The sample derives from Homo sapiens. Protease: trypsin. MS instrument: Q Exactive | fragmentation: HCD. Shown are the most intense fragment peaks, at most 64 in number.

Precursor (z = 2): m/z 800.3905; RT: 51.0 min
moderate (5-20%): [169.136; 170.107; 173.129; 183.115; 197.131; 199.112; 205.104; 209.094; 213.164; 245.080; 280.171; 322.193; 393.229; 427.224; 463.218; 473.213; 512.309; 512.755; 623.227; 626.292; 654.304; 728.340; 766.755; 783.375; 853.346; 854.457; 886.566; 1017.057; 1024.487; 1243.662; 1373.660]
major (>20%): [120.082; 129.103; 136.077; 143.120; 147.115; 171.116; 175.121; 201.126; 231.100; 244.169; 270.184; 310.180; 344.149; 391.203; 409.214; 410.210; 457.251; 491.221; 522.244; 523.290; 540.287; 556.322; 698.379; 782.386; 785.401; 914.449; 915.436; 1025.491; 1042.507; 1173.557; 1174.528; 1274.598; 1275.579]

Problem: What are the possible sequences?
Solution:
1. EPVTMQESGTFAFR (99%)

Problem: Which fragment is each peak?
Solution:
  120.082 imm(F)
  175.121 y1+
  199.112 a2+
  209.094 b2-H2O+
  322.193 y2+
  393.229 y3+
  409.214 b4-H2O+
  427.224 b4+
  512.755 y9-H2O++
  698.379 y6+
  785.401 y7+
  914.449 y8+
  1024.487 y9-H2O+
  1025.491 y9-NH3+
  1042.507 y9+
  1173.557 y10+
  1274.598 y11+
  1373.660 y12+

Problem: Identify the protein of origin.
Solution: Plexin-B2 (PLXNB2, O15031), residues 711 to 724.

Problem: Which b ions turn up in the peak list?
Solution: b4.

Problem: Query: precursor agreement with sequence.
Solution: Error +16.6 ppm vs. calculated m/z 800.3772.

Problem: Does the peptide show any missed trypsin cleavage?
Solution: There are none.